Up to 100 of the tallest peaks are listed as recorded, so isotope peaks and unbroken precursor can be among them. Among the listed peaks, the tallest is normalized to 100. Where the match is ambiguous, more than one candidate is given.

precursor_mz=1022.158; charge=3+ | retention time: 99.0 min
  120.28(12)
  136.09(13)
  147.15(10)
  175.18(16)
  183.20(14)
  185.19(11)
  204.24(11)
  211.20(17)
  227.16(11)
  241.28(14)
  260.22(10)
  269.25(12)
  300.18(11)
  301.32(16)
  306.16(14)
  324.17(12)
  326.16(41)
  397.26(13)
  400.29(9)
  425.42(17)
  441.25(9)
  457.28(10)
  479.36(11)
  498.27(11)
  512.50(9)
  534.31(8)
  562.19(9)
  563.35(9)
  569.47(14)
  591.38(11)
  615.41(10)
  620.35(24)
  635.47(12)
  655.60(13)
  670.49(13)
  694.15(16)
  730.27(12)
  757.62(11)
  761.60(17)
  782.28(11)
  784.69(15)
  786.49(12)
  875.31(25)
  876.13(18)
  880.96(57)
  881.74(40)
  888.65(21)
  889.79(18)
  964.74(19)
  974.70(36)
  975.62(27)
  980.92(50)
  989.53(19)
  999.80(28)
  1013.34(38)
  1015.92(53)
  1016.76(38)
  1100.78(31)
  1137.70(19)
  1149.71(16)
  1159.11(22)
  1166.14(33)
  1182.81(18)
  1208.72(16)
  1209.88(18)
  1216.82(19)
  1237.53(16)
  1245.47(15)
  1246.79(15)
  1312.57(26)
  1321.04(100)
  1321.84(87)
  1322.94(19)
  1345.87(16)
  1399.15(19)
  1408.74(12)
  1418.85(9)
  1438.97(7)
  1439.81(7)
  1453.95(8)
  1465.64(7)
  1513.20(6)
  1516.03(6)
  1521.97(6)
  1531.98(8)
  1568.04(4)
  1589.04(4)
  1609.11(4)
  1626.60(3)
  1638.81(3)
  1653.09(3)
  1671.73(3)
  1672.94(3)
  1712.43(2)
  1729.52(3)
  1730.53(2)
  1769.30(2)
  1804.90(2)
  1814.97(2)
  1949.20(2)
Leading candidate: [Delta:H(2)C(2)]-ELGVPIVMHDYLTGGFTANTSLSHYC[Carbamidomethyl]R
Certainty: very likely, 85%
Other possibilities: anything else [long shot, 15%]
PTMs: an acetaldehyde adduct on the N-terminus and carbamidomethylation on C26; Calculated monoisotopic mass: 3063.4583 Da; Share of listed intensity explained: 31%; Precursor neutral mass: 3063.452 Da; Stretches of unproven order: E1-L2, P5-I6, H9-D10, Y11-L12, T13-G14, T20-H24, Y25-C26
Interpreted peaks: 120.28 -> imm(F); 136.09 -> imm(Y); 175.18 -> y1+; 269.25 -> b2+; 326.16 -> b3+; 397.26 -> a4+; 425.42 -> b4+; 498.27 -> y3+; 512.50 -> y8++; 569.47 -> y9++; 635.47 -> b6+; 655.60 -> y11++; 757.62 -> y13++; 880.96 -> y23+++; 974.70 -> y17++; 1100.78 -> y19++; 1137.70 -> y9+; 1166.14 -> y20++; 1208.72 -> y10+; 1321.04 -> y23++; 1399.15 -> y25++; 1609.11 -> b15+; 1671.73 -> y15+

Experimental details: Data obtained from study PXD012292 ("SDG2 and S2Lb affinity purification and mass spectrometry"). Sample organism: Arabidopsis thaliana. Conditions of this sample: material: seedlings; time: 10 days old. Digestion: trypsin. Instrument | Orbitrap Fusion. Fragment tolerance: 0.5 m/z.